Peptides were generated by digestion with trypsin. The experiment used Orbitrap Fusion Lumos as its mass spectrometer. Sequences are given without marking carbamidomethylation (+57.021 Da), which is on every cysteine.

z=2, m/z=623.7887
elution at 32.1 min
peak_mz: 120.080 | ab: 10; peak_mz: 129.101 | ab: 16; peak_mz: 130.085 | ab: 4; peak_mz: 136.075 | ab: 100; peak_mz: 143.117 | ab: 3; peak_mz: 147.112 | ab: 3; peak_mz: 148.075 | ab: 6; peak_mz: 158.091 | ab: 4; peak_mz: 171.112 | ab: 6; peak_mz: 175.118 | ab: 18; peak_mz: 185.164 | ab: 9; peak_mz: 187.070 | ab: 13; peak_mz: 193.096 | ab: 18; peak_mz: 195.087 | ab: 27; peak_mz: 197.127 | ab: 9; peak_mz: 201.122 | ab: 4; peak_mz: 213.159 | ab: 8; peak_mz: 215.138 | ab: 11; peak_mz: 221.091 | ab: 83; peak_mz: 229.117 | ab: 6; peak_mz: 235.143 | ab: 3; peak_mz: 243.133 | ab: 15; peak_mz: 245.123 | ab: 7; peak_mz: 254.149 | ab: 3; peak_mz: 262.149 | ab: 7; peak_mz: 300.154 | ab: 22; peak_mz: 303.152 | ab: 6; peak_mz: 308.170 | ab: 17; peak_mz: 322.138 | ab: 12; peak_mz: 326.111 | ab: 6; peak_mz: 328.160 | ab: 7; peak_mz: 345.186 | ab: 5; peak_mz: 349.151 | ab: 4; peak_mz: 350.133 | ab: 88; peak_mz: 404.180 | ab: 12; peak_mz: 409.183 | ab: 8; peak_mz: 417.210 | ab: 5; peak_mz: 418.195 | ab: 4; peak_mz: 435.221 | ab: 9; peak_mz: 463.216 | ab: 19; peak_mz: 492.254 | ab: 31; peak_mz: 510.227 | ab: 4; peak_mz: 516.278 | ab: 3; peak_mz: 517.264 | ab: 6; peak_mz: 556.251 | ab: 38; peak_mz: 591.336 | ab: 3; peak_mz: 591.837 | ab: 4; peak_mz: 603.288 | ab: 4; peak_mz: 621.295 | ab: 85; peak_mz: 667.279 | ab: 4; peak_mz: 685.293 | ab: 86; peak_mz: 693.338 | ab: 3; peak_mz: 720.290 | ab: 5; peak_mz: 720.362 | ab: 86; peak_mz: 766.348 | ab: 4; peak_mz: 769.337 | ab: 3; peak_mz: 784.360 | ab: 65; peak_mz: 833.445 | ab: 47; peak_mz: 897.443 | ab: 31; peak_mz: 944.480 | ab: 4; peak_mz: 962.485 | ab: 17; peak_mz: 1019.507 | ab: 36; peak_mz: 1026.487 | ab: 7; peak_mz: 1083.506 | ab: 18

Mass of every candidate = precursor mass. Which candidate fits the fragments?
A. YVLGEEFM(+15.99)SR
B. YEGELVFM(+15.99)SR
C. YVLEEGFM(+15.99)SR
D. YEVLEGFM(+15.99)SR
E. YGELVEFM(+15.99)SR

E
b and y ions matched to peaks: 6 for A, 8 for B, 5 for C, 5 for D and 12 for E.

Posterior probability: 99%
Explained peaks: 175.118 y1, 262.149 y2, 409.183 y3, 556.251 y4, 685.293 y5, 784.360 y6, 897.443 y7, 1026.487 y8, 1083.506 y9, 221.091 b2, 350.133 b3, 463.216 b4, 158.091 y1-NH3, 245.123 y2-NH3, 345.186 y3-CH4SO, 492.254 y4-CH4SO, 621.295 y5-CH4SO, 667.279 y5-H2O, 720.362 y6-CH4SO, 766.348 y6-H2O, 833.445 y7-CH4SO, 962.485 y8-CH4SO, 1019.507 y9-CH4SO, 193.096 a2, 322.138 a3, 435.221 a4, 185.164 LV-CO internal, 187.070 GE internal, 201.122 VE-CO internal, 213.159 LV internal, 215.138 EL-CO internal, 229.117 VE internal, 243.133 EL internal, 300.154 GEL internal, 120.080 immonium F, 136.075 immonium Y